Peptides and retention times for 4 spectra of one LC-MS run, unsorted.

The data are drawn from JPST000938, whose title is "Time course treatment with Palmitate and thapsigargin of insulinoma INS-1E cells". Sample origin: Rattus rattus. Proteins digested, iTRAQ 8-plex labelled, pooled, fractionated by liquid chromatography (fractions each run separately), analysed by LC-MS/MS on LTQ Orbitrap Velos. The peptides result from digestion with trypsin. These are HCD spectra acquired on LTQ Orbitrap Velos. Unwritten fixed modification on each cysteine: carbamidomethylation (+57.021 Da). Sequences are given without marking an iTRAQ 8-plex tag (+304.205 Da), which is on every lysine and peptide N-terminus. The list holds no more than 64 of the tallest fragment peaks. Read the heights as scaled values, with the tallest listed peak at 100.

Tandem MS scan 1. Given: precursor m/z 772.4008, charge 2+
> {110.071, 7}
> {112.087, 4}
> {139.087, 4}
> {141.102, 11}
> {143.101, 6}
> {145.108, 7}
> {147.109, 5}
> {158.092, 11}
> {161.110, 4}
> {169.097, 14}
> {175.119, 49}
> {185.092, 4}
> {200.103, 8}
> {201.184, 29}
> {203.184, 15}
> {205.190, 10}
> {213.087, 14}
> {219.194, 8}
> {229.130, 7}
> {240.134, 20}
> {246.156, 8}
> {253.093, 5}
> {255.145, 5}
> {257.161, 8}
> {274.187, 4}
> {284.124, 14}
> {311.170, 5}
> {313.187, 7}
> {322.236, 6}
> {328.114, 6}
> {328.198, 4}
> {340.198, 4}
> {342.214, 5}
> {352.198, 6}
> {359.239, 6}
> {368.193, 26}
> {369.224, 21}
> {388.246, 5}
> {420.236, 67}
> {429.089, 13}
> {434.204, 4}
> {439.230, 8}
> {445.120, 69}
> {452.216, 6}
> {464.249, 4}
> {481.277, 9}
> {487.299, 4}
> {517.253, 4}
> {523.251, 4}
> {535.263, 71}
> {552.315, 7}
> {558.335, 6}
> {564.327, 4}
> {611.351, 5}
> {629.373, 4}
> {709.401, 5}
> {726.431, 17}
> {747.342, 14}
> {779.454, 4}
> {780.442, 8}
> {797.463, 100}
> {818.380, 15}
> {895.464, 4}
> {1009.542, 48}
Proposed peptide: DDPDAPAAQLAR - very strong
Peak labels: 797.463 (y8), 535.263 (b2), 420.236 (b1), 175.119 (y1), 1009.542 (y10), 368.193 (internal PAAQ), 240.134 (internal APA), 726.431 (y7), 818.380 (b5), 169.097 (internal AP), 213.087 (internal DP), 747.342 (b4), 284.124 (internal PDA), 158.092 (y1-NH3), 141.102 (internal AP-CO), 481.277 (internal PAAQL), 780.442 (y8-NH3), 246.156 (y2), 200.103 (internal AQ), 229.130 (y2-NH3), 552.315 (internal PAAQLA), 313.187 (internal AQL), 328.114 (internal DPD), 452.216 (internal PDAPA), 558.335 (y5), 359.239 (y3), 709.401 (y7-NH3), 342.214 (y3-NH3), 311.170 (internal APAA), 517.253 (b2-H2O), 523.251 (internal PDAPAA), 629.373 (y6), 112.087 (imm(R-NH3)), 487.299 (y4), 185.092 (internal DP-CO), 895.464 (y9-NH3)
Recorded at 40.6 min

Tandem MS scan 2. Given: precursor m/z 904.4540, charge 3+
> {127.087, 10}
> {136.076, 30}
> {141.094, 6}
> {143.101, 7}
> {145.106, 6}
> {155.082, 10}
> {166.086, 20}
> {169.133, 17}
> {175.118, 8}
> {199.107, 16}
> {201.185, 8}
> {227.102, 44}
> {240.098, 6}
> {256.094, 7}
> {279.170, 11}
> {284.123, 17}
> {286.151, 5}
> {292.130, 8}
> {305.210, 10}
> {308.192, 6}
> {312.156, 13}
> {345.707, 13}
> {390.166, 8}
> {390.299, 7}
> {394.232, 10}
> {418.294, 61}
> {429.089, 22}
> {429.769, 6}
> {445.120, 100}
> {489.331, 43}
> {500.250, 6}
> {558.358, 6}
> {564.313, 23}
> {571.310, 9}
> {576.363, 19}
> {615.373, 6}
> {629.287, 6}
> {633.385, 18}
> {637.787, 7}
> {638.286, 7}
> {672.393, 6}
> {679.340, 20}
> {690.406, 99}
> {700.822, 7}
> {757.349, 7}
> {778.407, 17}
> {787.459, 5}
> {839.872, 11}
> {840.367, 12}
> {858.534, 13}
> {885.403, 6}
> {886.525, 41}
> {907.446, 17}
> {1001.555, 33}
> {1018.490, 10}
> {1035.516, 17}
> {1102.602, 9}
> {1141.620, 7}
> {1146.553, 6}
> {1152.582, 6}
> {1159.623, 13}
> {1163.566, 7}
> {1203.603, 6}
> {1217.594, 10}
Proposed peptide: LASGGPVDTGPEYQQEVDRELF - very strong
Peak labels: 690.406 (b5), 418.294 (b1), 227.102 (internal PE), 489.331 (b2), 886.525 (b7), 1001.555 (b8), 136.076 (imm(Y)), 564.313 (y4), 679.340 (y5), 166.086 (y1), 576.363 (b3), 633.385 (b4), 778.407 (y6), 1035.516 (y8), 284.123 (internal GPE), 907.446 (y7), 199.107 (internal PE-CO), 1159.623 (b10), 858.534 (a7), 312.156 (internal PVD), 279.170 (y2), 155.082 (internal GP), 1018.490 (y8-NH3), 305.210 (tag ion), 127.087 (internal GP-CO), 1102.602 (b9), 390.166 (internal PEY), 292.130 (internal YQ), 1141.620 (b10-H2O), 390.299 (a1), 1163.566 (y9), 615.373 (b4-H2O), 558.358 (b3-H2O), 1146.553 (y9-NH3), 500.250 (internal EVDR), 672.393 (b5-H2O), 1152.582 (b19^2), 787.459 (b6), 286.151 (internal RE)
Recorded at 73.2 min

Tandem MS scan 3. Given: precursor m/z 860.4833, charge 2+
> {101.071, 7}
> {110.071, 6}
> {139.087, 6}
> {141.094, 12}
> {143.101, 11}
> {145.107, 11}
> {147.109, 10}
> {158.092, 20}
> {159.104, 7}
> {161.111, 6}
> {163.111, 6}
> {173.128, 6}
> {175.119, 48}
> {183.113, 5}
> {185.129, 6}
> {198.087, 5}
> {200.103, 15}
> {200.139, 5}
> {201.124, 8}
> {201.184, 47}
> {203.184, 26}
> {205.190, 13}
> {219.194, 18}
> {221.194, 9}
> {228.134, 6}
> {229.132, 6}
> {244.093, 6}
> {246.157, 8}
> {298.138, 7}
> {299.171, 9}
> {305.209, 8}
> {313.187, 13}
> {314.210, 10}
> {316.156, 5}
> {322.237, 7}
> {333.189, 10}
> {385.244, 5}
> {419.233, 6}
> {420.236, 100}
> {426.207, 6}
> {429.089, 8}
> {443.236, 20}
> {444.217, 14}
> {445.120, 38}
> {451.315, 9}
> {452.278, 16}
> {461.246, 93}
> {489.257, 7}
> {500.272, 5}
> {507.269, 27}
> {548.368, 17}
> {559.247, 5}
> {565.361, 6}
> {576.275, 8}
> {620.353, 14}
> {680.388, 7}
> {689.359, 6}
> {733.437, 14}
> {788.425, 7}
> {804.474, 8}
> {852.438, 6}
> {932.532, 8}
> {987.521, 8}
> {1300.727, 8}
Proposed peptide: N[+0.9840]SILAQVLDQSAR - very strong
Peak labels: 420.236 (b1), 461.246 (y4), 175.119 (y1), 507.269 (b2), 443.236 (y4-H2O), 158.092 (y1-NH3), 200.103 (internal AQ), 444.217 (y4-NH3), 620.353 (b3), 733.437 (b4), 313.187 (internal LAQ), 314.210 (internal SIL), 333.189 (y3), 299.171 (internal AQV), 201.124 (internal SI), 987.521 (y9), 246.157 (y2), 305.209 (tag ion), 804.474 (b5), 1300.727 (y12), 576.275 (y5), 932.532 (b6), 101.071 (imm(Q)), 489.257 (b2-H2O), 788.425 (y7), 689.359 (y6), 244.093 (internal DQ), 229.132 (y2-NH3), 228.134 (internal QV), 173.128 (internal SI-CO), 185.129 (internal LA), 316.156 (y3-NH3), 385.244 (internal SILA), 183.113 (internal SI-H2O), 559.247 (y5-NH3), 200.139 (internal QV-CO)
Recorded at 75.4 min

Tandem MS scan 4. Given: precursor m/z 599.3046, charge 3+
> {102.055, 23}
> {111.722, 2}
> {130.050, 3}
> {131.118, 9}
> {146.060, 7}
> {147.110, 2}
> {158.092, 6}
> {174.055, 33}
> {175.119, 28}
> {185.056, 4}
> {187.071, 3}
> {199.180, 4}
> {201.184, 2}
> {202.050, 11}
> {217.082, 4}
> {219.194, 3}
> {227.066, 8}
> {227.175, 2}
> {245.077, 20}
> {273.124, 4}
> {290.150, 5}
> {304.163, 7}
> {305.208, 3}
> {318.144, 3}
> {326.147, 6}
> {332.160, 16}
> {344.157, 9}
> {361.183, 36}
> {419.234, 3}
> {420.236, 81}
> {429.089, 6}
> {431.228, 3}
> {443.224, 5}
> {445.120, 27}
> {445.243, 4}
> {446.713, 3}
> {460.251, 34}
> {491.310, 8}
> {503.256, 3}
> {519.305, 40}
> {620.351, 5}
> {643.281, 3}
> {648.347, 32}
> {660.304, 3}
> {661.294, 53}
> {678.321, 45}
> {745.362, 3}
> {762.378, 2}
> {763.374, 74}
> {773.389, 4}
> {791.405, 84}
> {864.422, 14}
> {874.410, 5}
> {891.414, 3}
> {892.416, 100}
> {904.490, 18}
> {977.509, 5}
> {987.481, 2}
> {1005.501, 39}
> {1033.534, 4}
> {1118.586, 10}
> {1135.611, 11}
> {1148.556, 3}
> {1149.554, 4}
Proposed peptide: DVEDEILW[+31.9898]VGER - strong
Peak labels: 892.416 (b5), 791.405 (y6), 420.236 (b1), 763.374 (b4), 661.294 (y5-NH3), 678.321 (y5), 519.305 (b2), 1005.501 (b6), 361.183 (y3), 460.251 (y4), 648.347 (b3), 175.119 (y1), 102.055 (imm(E)), 245.077 (internal ED), 904.490 (y7), 332.160 (internal LW[+31.9898]), 864.422 (a5), 1118.586 (b7), 344.157 (y3-NH3), 227.066 (internal ED-H2O), 491.310 (a2), 304.163 (y2), 158.092 (y1-NH3), 620.351 (a3), 874.410 (b5-H2O), 977.509 (a6), 290.150 (internal W[+31.9898]V-CO), 443.224 (y4-NH3), 773.389 (y6-H2O), 1033.534 (y8), 199.180 (internal IL-CO), 217.082 (internal ED-CO), 445.243 (internal ILW[+31.9898]), 1149.554 (y9 isotope), 318.144 (internal W[+31.9898]V), 187.071 (internal GE), 1148.556 (y9), 745.362 (b4-H2O), 431.228 (internal LW[+31.9898]V), 660.304 (y5-H2O), 305.208 (tag ion), 227.175 (internal IL), 987.481 (b6-H2O)
Recorded at 73.8 min